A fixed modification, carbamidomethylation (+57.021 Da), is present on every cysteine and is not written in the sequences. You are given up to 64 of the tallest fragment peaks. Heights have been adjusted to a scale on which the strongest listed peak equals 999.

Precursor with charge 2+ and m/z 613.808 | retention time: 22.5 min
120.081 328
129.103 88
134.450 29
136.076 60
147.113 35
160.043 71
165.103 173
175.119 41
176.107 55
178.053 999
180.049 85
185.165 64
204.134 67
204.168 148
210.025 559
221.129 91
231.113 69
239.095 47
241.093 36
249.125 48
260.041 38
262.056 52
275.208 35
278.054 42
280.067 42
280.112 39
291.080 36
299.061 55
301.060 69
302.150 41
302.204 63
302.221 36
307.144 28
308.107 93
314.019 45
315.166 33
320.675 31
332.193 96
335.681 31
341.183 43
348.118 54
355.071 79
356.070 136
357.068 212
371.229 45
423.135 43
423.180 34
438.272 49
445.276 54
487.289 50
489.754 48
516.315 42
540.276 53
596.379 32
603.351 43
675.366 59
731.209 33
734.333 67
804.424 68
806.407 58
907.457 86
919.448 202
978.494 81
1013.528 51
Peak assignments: 147.113 = y1 +K, 275.208 = y2 +K, 487.289 = y4 +PD, 675.366 = y6 +ST, 806.407 = y7 +M, 907.457 = y8 +T, 978.494 = y9 +A, 489.754 = y9++, 540.276 = y10++ +T, 249.125 = b2 +FT, 129.103 = y1-H2O, 231.113 = b2-H2O, 302.150 = b3-H2O, 221.129 = a2, 120.081 = immonium F
Rank 1: FTATMSTPDKK
Probability: 99%
Modifications: none
Molecular formula: C53H87N13O18S
Monoisotopic mass: 1225.6013 Da
Bonds covered: 8 of 10
Neutral mass: 1225.601 Da
Residues the ladder does not order: S6-T7, P8-D9
Probably mixed in: FCDNSSAIQGK/2 at m/z 613.78, with 204.134 = y2, 308.107 = b2, 332.193 = y3, 423.135 = b3, 445.276 = y4, 516.315 = y5, 603.351 = y6, 804.424 = y8, 919.448 = y9

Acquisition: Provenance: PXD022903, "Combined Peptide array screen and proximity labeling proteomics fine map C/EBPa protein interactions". Material from Homo sapiens was analysed. Recorded for this sample: strain: NB4; material: cells; extract: neutravidin pulldown of biotinylated proteins; method: BioID, label-free DDA, Q Exactive HF-X. The proteins were cleaved with trypsin. Fragmentation used: HCD.